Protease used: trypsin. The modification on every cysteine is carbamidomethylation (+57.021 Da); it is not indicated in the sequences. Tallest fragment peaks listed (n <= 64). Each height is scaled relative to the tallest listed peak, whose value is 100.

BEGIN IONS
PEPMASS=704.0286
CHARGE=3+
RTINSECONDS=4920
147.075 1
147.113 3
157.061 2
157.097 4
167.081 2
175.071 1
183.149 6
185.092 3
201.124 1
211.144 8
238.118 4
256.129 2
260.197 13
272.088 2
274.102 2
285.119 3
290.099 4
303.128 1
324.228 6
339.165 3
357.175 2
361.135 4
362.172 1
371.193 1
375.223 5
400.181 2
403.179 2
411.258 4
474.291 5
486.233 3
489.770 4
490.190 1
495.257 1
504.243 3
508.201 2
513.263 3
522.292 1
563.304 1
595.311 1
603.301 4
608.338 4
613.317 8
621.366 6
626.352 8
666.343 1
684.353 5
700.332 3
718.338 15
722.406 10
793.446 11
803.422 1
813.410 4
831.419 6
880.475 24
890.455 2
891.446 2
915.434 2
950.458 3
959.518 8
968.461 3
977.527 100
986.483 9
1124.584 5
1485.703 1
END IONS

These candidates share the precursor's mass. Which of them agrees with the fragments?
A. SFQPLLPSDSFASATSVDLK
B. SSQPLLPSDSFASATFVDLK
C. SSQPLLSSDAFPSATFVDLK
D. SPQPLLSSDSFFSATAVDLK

Option C.

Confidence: 99%
What each peak is: a2 (147.075), y1 (147.113), b2-H2O (157.061), internal PS-CO (157.097), internal PS-H2O (167.081), b2 (175.071), internal PL-CO (183.149), internal PS (185.092), internal LS (201.124), internal PL (211.144), internal PSA-H2O (238.118), internal PSA (256.129), y2 (260.197), internal SSD-H2O (272.088), internal SDA (274.102), b3-H2O (285.119), internal SSD (290.099), b3 (303.128), internal PLL (324.228), internal PSAT (357.175), internal SSDA (361.135), internal FVD (362.172), y3 (375.223), b4 (400.181), internal LSSD (403.179), internal PLLS (411.258), y4 (474.291), b5-H2O (495.257), internal PSATF (504.243), b5 (513.263), b6-H2O (608.338), internal PLLSSD (613.317), y5 (621.366), b6 (626.352), y6 (722.406), y7 (793.446), y8 (880.475), b9 (915.434), y9-H2O (959.518), b10-H2O (968.461), y9 (977.527), b10 (986.483), y10 (1124.584)